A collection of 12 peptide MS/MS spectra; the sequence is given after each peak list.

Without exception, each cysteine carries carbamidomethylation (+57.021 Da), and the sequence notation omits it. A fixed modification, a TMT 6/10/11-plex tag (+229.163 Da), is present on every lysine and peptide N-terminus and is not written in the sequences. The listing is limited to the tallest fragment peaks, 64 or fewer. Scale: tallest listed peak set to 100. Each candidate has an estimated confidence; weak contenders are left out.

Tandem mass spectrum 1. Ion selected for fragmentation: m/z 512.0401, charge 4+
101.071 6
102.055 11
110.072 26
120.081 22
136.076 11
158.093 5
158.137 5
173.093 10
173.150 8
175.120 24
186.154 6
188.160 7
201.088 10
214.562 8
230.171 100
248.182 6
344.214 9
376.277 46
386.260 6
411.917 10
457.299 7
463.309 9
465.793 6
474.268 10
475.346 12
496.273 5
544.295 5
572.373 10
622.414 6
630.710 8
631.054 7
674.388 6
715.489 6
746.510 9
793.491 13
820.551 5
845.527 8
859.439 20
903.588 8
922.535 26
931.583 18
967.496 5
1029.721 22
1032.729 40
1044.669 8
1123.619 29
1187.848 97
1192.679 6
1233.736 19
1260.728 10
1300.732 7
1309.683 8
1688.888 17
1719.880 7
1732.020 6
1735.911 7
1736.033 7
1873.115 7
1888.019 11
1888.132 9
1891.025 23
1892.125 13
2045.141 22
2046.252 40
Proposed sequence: SKGNYDEGFGRK (very likely)
Ion assignments: 102.055 -> immonium E | 120.081 -> immonium F | 136.076 -> immonium Y | 230.171 -> whole tag | 376.277 -> y1 | 572.373 -> y3-NH3 | 793.491 -> y5 | 845.527 -> b4 | 922.535 -> y6 | 1123.619 -> b6 | 1309.683 -> b8 | 2045.141 -> precursor

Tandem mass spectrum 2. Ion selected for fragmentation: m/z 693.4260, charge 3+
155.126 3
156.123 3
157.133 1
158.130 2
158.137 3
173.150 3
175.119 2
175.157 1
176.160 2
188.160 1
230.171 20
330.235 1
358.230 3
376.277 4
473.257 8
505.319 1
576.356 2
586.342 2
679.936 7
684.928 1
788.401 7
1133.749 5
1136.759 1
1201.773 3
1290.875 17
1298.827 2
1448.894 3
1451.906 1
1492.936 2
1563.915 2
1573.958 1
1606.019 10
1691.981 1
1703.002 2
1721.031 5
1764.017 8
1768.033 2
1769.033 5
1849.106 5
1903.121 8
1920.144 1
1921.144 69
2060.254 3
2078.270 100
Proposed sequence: QDISDKKAEK (near certain)
Ion assignments: 230.171 -> whole tag | 330.235 -> a1 | 358.230 -> b1 | 376.277 -> y1 | 473.257 -> b2 | 505.319 -> y2 | 576.356 -> y3 | 586.342 -> b3 | 788.401 -> b5 | 1290.875 -> y5 | 1492.936 -> y7 | 1573.958 -> b8 | 1606.019 -> y8 | 1703.002 -> b9 | 2078.270 -> precursor

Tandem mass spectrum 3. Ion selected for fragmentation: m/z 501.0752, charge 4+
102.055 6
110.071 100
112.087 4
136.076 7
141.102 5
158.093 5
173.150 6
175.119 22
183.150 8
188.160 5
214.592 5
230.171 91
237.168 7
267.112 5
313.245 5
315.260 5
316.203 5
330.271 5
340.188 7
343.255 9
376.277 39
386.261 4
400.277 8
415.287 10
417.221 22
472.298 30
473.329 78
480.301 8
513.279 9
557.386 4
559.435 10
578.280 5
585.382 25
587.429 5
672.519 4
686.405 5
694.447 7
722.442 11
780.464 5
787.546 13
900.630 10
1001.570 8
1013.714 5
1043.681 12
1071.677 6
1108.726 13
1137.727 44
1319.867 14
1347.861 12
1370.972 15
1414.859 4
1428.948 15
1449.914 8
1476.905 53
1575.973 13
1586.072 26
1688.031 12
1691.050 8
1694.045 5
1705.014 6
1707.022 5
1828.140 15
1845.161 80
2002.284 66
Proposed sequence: KLSILKVDQNR (very likely)
Ion assignments: 112.087 -> immonium R-NH3 | 158.093 -> y1-NH3 | 175.119 -> y1 | 230.171 -> whole tag | 417.221 -> y3 | 559.435 -> a1 | 587.429 -> b1 | 672.519 -> a2 | 787.546 -> b3 | 900.630 -> b4 | 1013.714 -> b5 | 1370.972 -> b6 | 1414.859 -> y10

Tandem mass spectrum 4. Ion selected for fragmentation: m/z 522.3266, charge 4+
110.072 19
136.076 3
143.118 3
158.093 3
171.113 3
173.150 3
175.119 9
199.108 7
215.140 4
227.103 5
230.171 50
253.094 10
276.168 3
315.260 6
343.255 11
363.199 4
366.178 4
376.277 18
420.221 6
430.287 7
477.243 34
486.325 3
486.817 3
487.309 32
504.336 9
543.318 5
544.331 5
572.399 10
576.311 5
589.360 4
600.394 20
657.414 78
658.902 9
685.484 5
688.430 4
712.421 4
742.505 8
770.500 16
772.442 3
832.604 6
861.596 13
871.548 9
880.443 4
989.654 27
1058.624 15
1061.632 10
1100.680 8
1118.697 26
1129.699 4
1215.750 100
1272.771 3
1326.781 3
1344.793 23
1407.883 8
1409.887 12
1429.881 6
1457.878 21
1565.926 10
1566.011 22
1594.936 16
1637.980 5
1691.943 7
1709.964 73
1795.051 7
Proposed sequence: ISGLGLTPEQKQK (near certain)
Ion assignments: 143.118 -> internal GL-CO | 171.113 -> internal GL | 199.108 -> internal TP | 215.140 -> internal LT | 227.103 -> internal PE | 230.171 -> whole tag | 315.260 -> a1 | 343.255 -> b1 | 376.277 -> y1 | 430.287 -> b2 | 486.325 -> y2-H2O | 486.817 -> y4-NH3++ | 487.309 -> b3 | 504.336 -> y2 | 572.399 -> a4 | 600.394 -> b4 | 657.414 -> b5 | 658.902 -> y7++ | 712.421 -> internal PEQK | 742.505 -> a6 | 770.500 -> b6 | 861.596 -> y3 | 871.548 -> b7 | 989.654 -> y4 | 1100.680 -> y5-H2O | 1118.697 -> y5 | 1215.750 -> y6 | 1429.881 -> y8 | 1565.926 -> b11-NH3

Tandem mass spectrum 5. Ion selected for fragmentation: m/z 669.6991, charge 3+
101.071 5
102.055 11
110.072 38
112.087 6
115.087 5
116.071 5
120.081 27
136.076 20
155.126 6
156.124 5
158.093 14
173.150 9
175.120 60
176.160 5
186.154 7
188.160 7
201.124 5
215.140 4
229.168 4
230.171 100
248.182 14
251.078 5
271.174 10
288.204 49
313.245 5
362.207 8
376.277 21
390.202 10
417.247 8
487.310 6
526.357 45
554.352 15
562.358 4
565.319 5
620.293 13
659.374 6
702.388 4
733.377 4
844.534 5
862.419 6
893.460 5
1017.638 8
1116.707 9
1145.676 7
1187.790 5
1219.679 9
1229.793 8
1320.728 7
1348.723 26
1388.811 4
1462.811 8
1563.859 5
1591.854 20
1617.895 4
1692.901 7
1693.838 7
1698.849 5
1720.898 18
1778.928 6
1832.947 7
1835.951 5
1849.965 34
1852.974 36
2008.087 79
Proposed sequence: CTELEKEIEELR (near certain)
Ion assignments: 102.055 -> immonium E | 112.087 -> immonium R-NH3 | 158.093 -> y1-NH3 | 175.120 -> y1 | 230.171 -> whole tag | 271.174 -> y2-NH3 | 288.204 -> y2 | 362.207 -> a1 | 390.202 -> b1 | 417.247 -> y3 | 620.293 -> b3 | 659.374 -> y5 | 733.377 -> b4 | 862.419 -> b5 | 1145.676 -> y7 | 1219.679 -> b6 | 1320.728 -> a7 | 1348.723 -> b7 | 1617.895 -> y11

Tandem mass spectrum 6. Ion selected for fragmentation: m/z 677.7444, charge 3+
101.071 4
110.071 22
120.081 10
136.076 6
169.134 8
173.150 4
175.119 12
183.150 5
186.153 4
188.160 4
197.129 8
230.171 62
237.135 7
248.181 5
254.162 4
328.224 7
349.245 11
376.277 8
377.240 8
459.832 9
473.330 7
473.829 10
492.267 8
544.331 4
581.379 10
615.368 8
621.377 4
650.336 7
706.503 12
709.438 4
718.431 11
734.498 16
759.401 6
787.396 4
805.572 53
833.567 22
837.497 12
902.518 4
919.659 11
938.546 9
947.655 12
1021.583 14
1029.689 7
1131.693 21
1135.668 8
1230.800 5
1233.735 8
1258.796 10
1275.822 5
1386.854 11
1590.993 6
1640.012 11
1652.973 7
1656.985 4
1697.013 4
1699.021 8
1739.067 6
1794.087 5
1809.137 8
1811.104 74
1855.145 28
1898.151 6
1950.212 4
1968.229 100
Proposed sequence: FKVLM[+15.9949]TQQPRPVL (near certain)
Ion assignments: 101.071 -> immonium Q | 120.081 -> immonium F | 230.171 -> whole tag | 328.224 -> y3 | 349.245 -> a1 | 377.240 -> b1 | 473.829 -> b4++ | 581.379 -> y5 | 706.503 -> a2 | 709.438 -> y6 | 734.498 -> b2 | 805.572 -> a3 | 833.567 -> b3 | 837.497 -> y7 | 938.546 -> y8 | 1021.583 -> y9-CH4SO | 1029.689 -> b5-CH4SO | 1233.735 -> y11-CH4SO | 1258.796 -> b7-CH4SO | 1386.854 -> b8-CH4SO | 1590.993 -> y12-CH4SO | 1640.012 -> b10-CH4SO

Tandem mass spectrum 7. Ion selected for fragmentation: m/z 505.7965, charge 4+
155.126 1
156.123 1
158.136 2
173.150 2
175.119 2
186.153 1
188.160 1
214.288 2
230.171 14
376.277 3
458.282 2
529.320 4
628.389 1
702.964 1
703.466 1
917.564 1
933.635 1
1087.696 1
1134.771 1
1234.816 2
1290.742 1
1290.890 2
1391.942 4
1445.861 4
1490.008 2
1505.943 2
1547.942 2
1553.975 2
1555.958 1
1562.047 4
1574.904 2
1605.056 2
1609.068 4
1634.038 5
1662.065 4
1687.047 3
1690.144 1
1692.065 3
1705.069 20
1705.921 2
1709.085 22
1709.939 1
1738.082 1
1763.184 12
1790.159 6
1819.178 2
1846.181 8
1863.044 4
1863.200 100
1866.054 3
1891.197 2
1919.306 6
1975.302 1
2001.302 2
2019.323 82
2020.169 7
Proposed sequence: GKKEAEDELSAR (very likely)
Ion assignments: 175.119 -> y1 | 230.171 -> whole tag | 1445.861 -> b7 | 1574.904 -> b8 | 2020.169 -> precursor

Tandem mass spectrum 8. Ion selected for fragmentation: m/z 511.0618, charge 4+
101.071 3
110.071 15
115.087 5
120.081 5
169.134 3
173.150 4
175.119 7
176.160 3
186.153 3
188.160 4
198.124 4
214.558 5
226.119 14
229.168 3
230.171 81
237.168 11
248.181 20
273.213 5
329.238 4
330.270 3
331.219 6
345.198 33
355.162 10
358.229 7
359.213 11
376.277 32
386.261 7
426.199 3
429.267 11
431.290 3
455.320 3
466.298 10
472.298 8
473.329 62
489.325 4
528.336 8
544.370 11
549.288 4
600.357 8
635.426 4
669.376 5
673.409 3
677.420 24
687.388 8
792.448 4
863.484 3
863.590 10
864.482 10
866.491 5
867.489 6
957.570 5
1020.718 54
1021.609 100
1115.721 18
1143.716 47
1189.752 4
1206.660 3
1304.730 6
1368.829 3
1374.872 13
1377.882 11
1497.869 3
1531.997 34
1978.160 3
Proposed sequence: ELQSVKPQEAPK (near certain)
Ion assignments: 101.071 -> immonium Q | 230.171 -> whole tag | 237.168 -> y2++ | 331.219 -> a1 | 355.162 -> internal PQE | 359.213 -> b1 | 376.277 -> y1 | 426.199 -> internal PQEA | 455.320 -> y2-H2O | 472.298 -> b2 | 473.329 -> y2 | 544.370 -> y3 | 600.357 -> b3 | 669.376 -> b4-H2O | 673.409 -> y4 | 687.388 -> b4 | 1115.721 -> a6 | 1143.716 -> b6 | 1368.829 -> b8 | 1497.869 -> b9

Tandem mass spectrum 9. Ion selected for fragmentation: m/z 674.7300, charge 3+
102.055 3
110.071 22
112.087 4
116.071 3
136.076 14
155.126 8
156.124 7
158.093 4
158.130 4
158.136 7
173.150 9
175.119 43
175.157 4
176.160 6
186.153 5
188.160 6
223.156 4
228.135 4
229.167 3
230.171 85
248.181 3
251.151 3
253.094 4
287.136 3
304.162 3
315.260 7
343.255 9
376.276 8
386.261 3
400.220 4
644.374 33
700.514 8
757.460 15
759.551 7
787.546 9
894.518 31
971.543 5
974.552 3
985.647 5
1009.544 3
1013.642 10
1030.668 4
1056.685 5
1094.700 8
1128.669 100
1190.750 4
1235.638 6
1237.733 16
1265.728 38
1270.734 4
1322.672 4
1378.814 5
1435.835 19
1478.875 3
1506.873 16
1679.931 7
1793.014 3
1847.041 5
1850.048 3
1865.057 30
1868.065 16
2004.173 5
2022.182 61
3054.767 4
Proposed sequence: IKSPEDHIGAVLER (near certain)
Ion assignments: 102.055 -> immonium E | 110.071 -> immonium H | 112.087 -> immonium R-NH3 | 158.093 -> y1-NH3 | 175.119 -> y1 | 223.156 -> internal HI-CO | 228.135 -> internal GAV | 230.171 -> whole tag | 251.151 -> internal HI | 253.094 -> internal DH | 287.136 -> y2-NH3 | 304.162 -> y2 | 315.260 -> a1 | 343.255 -> b1 | 400.220 -> y3-NH3 | 644.374 -> y6 | 700.514 -> b2 | 757.460 -> y7 | 759.551 -> a3 | 787.546 -> b3 | 894.518 -> y8 | 985.647 -> a5 | 1009.544 -> y9 | 1013.642 -> b5 | 1128.669 -> b6 | 1235.638 -> y11 | 1237.733 -> a7 | 1265.728 -> b7 | 1322.672 -> y12 | 1378.814 -> b8 | 1435.835 -> b9 | 1478.875 -> a10 | 1506.873 -> b10 | 1679.931 -> y13 | 2022.182 -> precursor

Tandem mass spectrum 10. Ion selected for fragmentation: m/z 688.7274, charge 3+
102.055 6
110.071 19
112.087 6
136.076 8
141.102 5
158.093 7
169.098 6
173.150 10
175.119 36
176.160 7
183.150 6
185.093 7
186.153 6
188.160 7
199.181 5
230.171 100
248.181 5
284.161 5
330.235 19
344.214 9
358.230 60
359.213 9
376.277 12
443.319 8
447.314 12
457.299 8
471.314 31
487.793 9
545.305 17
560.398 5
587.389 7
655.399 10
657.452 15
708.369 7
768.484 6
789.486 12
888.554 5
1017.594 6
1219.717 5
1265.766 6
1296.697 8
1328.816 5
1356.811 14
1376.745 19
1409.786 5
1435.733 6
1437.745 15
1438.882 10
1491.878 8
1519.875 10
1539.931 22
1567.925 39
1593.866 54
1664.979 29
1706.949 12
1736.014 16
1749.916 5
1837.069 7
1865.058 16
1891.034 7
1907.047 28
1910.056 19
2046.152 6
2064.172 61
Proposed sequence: QLPSLACKYPVSSR (near certain)
Ion assignments: 112.087 -> immonium R-NH3 | 136.076 -> immonium Y | 158.093 -> y1-NH3 | 175.119 -> y1 | 230.171 -> whole tag | 284.161 -> internal PVS | 330.235 -> a1 | 358.230 -> b1 | 443.319 -> a2 | 471.314 -> b2 | 545.305 -> y5 | 655.399 -> b4 | 708.369 -> y6 | 768.484 -> b5 | 1296.697 -> y9 | 1328.816 -> a8 | 1356.811 -> b8 | 1409.786 -> y10 | 1491.878 -> a9 | 1519.875 -> b9 | 1593.866 -> y12 | 1706.949 -> y13 | 2064.172 -> precursor

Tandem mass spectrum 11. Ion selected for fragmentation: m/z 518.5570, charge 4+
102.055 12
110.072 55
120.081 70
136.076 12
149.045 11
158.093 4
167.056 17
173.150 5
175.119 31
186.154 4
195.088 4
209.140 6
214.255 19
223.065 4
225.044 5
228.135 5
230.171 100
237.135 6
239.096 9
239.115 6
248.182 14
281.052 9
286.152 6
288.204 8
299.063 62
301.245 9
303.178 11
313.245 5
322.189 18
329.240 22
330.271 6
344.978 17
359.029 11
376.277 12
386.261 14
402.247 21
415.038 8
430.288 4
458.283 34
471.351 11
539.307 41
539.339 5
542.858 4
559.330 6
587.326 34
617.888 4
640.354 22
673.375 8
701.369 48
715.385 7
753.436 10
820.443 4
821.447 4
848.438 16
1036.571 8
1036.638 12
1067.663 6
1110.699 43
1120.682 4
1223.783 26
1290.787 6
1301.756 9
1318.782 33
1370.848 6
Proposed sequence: VEENFLKLTHVQR (near certain)
Ion assignments: 102.055 -> immonium E | 110.072 -> immonium H | 120.081 -> immonium F | 158.093 -> y1-NH3 | 175.119 -> y1 | 209.140 -> internal HV-CO | 228.135 -> internal VQ | 230.171 -> whole tag | 237.135 -> internal HV | 239.115 -> internal TH | 286.152 -> y2-NH3 | 301.245 -> a1 | 303.178 -> y2 | 329.240 -> b1 | 402.247 -> y3 | 430.288 -> a2 | 458.283 -> b2 | 471.351 -> internal LK | 539.307 -> y4 | 559.330 -> a3 | 587.326 -> b3 | 640.354 -> y5 | 673.375 -> a4 | 701.369 -> b4 | 753.436 -> y6 | 820.443 -> a5 | 848.438 -> b5 | 1110.699 -> y7 | 1223.783 -> y8 | 1290.787 -> a7 | 1301.756 -> b7-NH3 | 1318.782 -> b7 | 1370.848 -> y9

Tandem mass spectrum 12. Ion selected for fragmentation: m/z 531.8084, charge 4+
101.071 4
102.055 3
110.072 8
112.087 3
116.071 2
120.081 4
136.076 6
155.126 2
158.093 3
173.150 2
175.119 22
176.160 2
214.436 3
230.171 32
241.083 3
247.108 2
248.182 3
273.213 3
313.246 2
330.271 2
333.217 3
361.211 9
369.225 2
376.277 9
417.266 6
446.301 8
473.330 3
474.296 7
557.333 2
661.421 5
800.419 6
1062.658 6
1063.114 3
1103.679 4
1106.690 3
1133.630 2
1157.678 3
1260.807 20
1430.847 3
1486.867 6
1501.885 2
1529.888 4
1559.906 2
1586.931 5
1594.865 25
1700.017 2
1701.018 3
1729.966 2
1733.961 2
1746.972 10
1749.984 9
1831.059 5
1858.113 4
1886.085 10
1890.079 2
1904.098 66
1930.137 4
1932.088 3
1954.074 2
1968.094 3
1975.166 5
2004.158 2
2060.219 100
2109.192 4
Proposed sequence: MIM[+15.9949]QDKLEKER (near certain)
Ion assignments: 101.071 -> immonium Q | 102.055 -> immonium E | 112.087 -> immonium R-NH3 | 158.093 -> y1-NH3 | 175.119 -> y1 | 230.171 -> whole tag | 333.217 -> a1 | 361.211 -> b1 | 446.301 -> a2 | 474.296 -> b2 | 557.333 -> b3-CH4SO | 661.421 -> y3 | 800.419 -> b5-CH4SO | 1157.678 -> b6-CH4SO | 1260.807 -> y6 | 1486.867 -> y8-NH3 | 1586.931 -> y9-CH4SO | 1700.017 -> y10-CH4SO | 1701.018 -> y10-CH4SO M+1 | 1746.972 -> y10-NH3 | 1932.088 -> b10-H2O

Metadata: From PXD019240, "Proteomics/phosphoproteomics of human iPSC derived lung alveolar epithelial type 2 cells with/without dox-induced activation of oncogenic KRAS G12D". Organism(s): Homo sapiens. Tryptic digestion, TMT 10-plex labelling of eight samples, pooling, basic reversed-phase HPLC into 12 fractions; each fraction analysed directly for proteome and after phosphopeptide enrichment; HCD on Q Exactive HF-X; MaxQuant/Andromeda peak lists. The peptides result from digestion with trypsin. The mass spectrometer was Q Exactive HF-X. Peaks come from MaxQuant's processed lists, in which most multiply charged fragments are given as 1+.